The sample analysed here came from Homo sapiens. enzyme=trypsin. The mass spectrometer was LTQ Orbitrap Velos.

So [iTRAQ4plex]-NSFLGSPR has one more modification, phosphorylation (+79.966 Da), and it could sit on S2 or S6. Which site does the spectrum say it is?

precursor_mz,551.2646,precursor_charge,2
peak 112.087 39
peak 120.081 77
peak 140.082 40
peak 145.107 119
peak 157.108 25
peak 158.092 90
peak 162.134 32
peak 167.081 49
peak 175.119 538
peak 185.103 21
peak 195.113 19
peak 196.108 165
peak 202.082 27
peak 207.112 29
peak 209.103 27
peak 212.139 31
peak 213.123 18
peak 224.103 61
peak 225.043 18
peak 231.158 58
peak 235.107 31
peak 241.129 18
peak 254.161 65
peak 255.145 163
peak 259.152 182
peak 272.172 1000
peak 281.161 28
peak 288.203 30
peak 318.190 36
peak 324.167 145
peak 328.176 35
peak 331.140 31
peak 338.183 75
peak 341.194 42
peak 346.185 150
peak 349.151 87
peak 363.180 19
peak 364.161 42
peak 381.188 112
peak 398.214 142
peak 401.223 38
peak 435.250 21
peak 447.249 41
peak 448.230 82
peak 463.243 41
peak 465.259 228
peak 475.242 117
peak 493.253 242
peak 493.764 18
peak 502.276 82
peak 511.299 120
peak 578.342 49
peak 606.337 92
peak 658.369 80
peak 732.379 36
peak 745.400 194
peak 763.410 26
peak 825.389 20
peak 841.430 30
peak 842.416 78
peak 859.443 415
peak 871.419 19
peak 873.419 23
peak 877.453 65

Result: site S6, [iTRAQ4plex]-NSFLGS[Phospho]PR. b2 at 346.185, b3 at 493.253 and b4 at 606.337: consistent with S6, not with S2.

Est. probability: 99%
Identified fragments:
m/z 272.172: y2
m/z 175.119: y1
m/z 493.253: b3
m/z 465.259: a3
m/z 745.400: y7-H3PO4
m/z 259.152: b1
m/z 255.145: y2-NH3
m/z 346.185: b2
m/z 398.214: y4-H3PO4
m/z 511.299: y5-H3PO4
m/z 145.107: whole tag
m/z 475.242: b3-H2O
m/z 606.337: b4
m/z 158.092: y1-NH3
m/z 502.276: parent-H3PO4 2+
m/z 658.369: y6-H3PO4
m/z 120.081: imm. F
m/z 254.161: y2-H2O
m/z 231.158: a1
m/z 578.342: a4
m/z 341.194: y3-H3PO4
m/z 112.087: imm. R-NH3
m/z 318.190: a2
m/z 732.379: b6-H3PO4
m/z 328.176: b2-H2O
m/z 235.107: int SF
m/z 207.112: int SF-CO
m/z 157.108: y1-H2O